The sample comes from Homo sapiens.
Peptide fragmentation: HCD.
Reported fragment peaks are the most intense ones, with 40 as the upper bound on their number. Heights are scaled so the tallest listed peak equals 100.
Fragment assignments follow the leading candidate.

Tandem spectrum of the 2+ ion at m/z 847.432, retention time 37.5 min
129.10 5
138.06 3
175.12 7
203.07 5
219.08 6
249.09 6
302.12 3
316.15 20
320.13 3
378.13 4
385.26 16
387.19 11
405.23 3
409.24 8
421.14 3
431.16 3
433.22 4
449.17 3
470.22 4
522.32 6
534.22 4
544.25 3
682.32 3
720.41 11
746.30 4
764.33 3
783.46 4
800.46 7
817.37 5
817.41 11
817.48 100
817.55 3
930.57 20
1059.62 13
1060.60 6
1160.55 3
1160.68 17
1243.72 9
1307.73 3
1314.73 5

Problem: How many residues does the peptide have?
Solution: Peptide length = 15 residues.

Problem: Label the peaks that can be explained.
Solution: y1 = 175.12; y3 = 385.26; y4 = 522.32; y6 = 720.41; y7^2 = 409.24; b2 = 203.07; b3 = 316.15; b4 = 387.19; b5 = 534.22; b5-CH4SO = 470.22; b7-H2O = 746.30; int. AM[Oxidation] = 219.08; int. M[Oxidation]T = 249.09; int. AM[Oxidation]T-H2O = 302.12; int. AM[Oxidation]T = 320.13; int. M[Oxidation]TE = 378.13; int. PPTH = 433.22; int. AM[Oxidation]TE = 449.17

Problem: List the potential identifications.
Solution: SDIAM[Oxidation]TELPPTHPIR
P(correct): 0.99

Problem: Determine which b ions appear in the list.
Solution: b2, b3, b4 and b5.

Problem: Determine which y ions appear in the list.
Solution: y1, y3, y4, y6 and y7.

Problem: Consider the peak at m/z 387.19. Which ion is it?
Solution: For m/z 387.19, the assignment is b4: the first 4 residues (SDIA), charge 1+.

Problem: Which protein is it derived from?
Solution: 14-3-3 protein epsilon (YWHAE, P62258), residues 156 to 170.